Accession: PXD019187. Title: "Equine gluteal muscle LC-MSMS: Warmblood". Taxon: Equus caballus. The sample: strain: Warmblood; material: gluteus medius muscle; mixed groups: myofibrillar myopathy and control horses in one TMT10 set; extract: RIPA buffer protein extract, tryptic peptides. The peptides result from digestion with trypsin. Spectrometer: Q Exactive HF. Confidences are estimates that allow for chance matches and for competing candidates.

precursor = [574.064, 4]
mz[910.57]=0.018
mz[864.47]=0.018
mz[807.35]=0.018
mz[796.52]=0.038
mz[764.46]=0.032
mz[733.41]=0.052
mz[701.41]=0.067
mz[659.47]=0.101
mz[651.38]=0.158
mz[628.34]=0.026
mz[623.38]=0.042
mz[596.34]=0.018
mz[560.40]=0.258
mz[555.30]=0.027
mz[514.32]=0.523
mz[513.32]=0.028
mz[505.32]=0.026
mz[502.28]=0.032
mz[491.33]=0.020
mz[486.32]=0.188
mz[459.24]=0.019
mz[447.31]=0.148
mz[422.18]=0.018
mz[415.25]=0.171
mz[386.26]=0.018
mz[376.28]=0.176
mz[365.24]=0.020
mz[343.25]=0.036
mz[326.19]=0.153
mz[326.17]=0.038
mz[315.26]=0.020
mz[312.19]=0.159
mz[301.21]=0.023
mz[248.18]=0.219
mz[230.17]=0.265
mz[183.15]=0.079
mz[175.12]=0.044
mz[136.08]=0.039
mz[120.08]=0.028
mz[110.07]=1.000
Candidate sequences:
  [+229.1629]-ANVHIPIDM[+15.9949]M[+15.9949]NHVLAK[+229.1629]: firm, 99%
Molecular formula: C95[13C]8H171N25[15N]2O27S2; Theoretical neutral mass: 2292.2488 Da; Matched intensity: 76%; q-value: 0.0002; Species: Equus caballus; Measured neutral mass: 2292.227 Da
Interpreted peaks:
110.07  immonium H
230.17  intact tag
301.21  b1
326.17  internal PID
326.19  b4²⁺
376.28  y1
415.25  b2
447.31  y2
486.32  a3
514.32  b3
560.40  y3
623.38  a4
651.38  b4
659.47  y4
764.46  b5
796.52  y5
910.57  y6